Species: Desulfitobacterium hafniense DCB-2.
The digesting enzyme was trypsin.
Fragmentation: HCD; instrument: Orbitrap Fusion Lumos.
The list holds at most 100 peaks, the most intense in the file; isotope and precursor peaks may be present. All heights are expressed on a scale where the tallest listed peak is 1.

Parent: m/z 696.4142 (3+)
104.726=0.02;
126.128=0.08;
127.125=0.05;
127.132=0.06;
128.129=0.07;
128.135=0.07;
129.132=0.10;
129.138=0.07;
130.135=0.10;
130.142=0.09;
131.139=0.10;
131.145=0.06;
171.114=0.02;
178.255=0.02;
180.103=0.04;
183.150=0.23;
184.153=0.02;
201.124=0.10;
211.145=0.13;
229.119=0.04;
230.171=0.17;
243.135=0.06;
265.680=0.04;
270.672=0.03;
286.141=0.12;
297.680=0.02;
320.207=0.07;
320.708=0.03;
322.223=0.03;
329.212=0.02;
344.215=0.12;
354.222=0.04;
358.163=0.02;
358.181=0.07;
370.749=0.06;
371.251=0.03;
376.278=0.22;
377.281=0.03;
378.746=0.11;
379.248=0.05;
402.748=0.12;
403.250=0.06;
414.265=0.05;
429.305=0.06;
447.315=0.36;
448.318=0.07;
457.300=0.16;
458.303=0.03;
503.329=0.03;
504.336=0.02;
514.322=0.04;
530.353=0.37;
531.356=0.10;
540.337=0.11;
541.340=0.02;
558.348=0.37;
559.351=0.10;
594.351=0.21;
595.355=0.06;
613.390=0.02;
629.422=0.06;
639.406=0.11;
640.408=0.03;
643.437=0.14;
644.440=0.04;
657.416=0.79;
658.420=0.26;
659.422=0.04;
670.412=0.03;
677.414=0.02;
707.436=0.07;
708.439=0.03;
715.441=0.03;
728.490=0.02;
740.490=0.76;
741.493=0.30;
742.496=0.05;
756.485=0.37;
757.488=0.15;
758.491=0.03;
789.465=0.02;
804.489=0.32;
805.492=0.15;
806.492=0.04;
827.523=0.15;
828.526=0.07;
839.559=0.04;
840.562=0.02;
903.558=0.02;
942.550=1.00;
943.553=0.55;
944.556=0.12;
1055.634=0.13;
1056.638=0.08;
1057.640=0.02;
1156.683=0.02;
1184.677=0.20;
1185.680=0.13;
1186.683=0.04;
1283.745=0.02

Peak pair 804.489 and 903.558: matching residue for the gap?
Spacing 99.069 -> valine (V), residue mass 99.068.

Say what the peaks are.
942.550 b7, 657.416 b4, 740.490 y5-CH4SO, 943.553 b7 isotope, 756.485 b5, 558.348 b3, 530.353 a3, 447.315 y2, 804.489 y5, 741.493 y5-CH4SO isotope, 658.420 b4 isotope, 183.150 internal-PL-CO, 376.278 y1, 594.351 y3, 1184.677 b9, 230.171 intact tag, 457.300 b2, 805.492 y5 isotope, 827.523 b6, 757.488 b5 isotope, 643.437 y4-CH4SO, 211.145 internal-PL, 1185.680 b9 isotope, 1055.634 b8, 344.215 b1, 402.748 y5^2, 286.141 internal-VAD, 944.556 b7 2nd isotope, 639.406 b4-H2O, 540.337 b3-H2O, 130.135 reporter ion, 201.124 internal-TV, 129.132 reporter ion, 131.139 reporter ion, 531.356 a3 isotope, 559.351 b3 isotope, 130.142 reporter ion, 126.128 reporter ion, 1056.638 b8 isotope, 128.135 reporter ion, 129.138 reporter ion, 358.181 internal-PLM[+15.9949], 448.318 y2 isotope, 707.436 y4, 828.526 b6 isotope, 128.129 reporter ion, 595.355 y3 isotope, 131.145 reporter ion, 403.250 y5^2 isotope, 429.305 a2, 629.422 a4, 127.132 reporter ion, 243.135 internal-LE, 370.749 y5-CH4SO^2, 742.496 y5-CH4SO 2nd isotope, 127.125 reporter ion, 644.440 y4-CH4SO isotope, 839.559 y6-CH4SO, 1186.683 b9 2nd isotope, 806.492 y5 2nd isotope, 659.422 b4 2nd isotope, 229.119 internal-DL, 265.680 y3-CH4SO^2, 354.222 y4^2, 640.408 b4-H2O isotope, 377.281 y1 isotope, 322.223 y4-CH4SO^2, 458.303 b2 isotope, 758.491 b5 2nd isotope, 708.439 y4 isotope, 371.251 y5-CH4SO^2 isotope, 297.680 y3^2, 1156.683 a9, 541.340 b3-H2O isotope, 184.153 internal-PL-CO isotope, 358.163 internal-DLE, 171.114 internal-VA, 903.558 y6, 728.490 a5, 1283.745 b10, 1057.640 b8 2nd isotope, 840.562 y6-CH4SO isotope

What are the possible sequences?
[+229.1629]-NLTVVADLEVPLM[+15.9949]AK[+229.1629] [99%]